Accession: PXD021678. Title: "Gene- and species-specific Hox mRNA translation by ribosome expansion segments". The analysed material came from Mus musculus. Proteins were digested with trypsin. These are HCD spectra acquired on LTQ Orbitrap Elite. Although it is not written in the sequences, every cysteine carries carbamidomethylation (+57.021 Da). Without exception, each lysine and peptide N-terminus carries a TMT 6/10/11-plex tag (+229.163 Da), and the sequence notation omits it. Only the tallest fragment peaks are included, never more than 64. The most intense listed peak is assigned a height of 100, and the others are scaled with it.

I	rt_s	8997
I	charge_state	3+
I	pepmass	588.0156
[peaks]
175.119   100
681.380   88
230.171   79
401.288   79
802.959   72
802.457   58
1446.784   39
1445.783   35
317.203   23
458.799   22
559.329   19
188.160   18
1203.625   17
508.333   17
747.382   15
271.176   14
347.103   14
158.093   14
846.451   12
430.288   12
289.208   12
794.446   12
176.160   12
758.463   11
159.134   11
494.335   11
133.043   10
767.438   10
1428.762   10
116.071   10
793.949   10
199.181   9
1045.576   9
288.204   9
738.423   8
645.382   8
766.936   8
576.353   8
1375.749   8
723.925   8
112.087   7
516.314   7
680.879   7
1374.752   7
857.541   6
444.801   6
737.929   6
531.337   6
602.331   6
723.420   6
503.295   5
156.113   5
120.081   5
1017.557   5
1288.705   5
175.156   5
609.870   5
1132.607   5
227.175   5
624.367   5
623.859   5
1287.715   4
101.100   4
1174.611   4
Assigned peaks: immonium R-NH3 (112.087); immonium C(cam) (133.043); y_1-NH3 (158.093); y_1 (175.119); int LI-CO (199.181); int LI (227.175); intact tag (230.171); y_2-NH3 (271.176); y_2 (288.204); a_1 (289.208); b_1 (317.203); int CAD (347.103); y_3 (401.288); b_2 (430.288); b_4++ (458.799); b_5++ (508.333); y_4 (516.314); a_3 (531.337); b_3 (559.329); b_8++ (681.380); y_10++ (723.420); y_10++ isotope (723.925); b_9++ (737.929); y_6 (747.382); y_7 (846.451)
First choice: SLEKVCADLIR
Est. probability: 0.99
PTMs: only the fixed ones | Formula: C71[13C]8H138N18[15N]2O22S | Calculated mass: 1761.0224 Da | Precursor mass error: +1.4 ppm | Intensity explained: 55% | Cleavages seen: 9 of 10 | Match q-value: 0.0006 | Source protein: Small ribosomal subunit protein uS10 (Rps20, P60867) | Position in protein: 31-41 | Species: Mus musculus | Precursor neutral mass: 1761.025 Da | Order taken from the database: C6-A7